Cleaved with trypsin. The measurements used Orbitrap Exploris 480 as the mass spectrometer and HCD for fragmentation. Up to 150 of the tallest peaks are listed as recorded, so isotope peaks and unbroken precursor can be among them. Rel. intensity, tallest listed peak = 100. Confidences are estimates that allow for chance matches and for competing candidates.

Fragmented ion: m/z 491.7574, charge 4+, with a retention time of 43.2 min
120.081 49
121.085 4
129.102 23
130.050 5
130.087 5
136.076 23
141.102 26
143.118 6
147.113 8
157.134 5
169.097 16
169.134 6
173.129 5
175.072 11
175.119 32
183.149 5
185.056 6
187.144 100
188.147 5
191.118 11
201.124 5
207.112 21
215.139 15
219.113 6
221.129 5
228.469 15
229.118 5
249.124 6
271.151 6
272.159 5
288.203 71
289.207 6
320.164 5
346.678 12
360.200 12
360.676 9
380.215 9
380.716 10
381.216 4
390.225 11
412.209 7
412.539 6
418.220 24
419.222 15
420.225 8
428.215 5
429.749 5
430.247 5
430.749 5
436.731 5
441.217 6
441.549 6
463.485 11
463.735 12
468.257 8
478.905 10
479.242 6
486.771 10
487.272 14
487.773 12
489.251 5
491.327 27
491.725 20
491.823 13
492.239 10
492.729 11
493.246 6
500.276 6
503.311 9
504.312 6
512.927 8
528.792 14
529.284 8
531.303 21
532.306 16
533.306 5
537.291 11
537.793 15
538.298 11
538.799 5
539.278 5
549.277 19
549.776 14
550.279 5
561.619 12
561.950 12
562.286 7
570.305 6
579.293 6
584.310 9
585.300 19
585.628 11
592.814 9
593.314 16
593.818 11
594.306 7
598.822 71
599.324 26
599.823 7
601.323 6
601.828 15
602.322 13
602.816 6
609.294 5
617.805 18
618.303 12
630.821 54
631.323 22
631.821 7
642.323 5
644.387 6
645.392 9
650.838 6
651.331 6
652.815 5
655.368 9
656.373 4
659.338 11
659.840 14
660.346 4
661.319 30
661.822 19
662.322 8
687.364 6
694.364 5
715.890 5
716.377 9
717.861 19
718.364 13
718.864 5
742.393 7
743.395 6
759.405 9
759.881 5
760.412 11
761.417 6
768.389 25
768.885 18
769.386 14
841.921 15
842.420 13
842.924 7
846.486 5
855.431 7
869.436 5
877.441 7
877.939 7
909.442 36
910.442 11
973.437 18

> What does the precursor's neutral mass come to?
Evaluating 4 × (m/z − 1.00728) gives 1963.000 Da.

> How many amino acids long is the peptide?
Length: 17 residues.

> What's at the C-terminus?
It is arginine (R).

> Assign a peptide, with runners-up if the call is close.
{"LPAFTLSHLESHRDGQR": 0.99}

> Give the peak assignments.
mz,ion
120.08,imm. F
121.09,imm. F iso1
175.12,y1
183.15,a2
320.16,int. AFT
360.20,y3
412.21,y10^3
428.22,y7^2
441.22,y11^3
441.55,y11^3 iso1
463.49,y16^4
463.74,y16^4 iso1
478.91,y12^3
479.24,y12^3 iso1
549.28,y9^2
549.78,y9^2 iso1
550.28,y9^2 iso2
561.62,y14^3
561.95,y14^3 iso1
562.29,y14^3 iso2
585.30,y15^3
598.82,b11^2
599.32,b11^2 iso1
599.82,b11^2 iso2
609.29,y10-NH3^2
617.81,y10^2
618.30,y10^2 iso1
652.82,y11-NH3^2
661.32,y11^2
661.82,y11^2 iso1
662.32,y11^2 iso2
717.86,y12^2
718.36,y12^2 iso1
718.86,y12^2 iso2
759.88,y13-NH3^2
768.39,y6
769.39,y6 iso1
841.92,y14^2
842.42,y14^2 iso1
842.92,y14^2 iso2
855.43,y7
877.44,y15^2
877.94,y15^2 iso1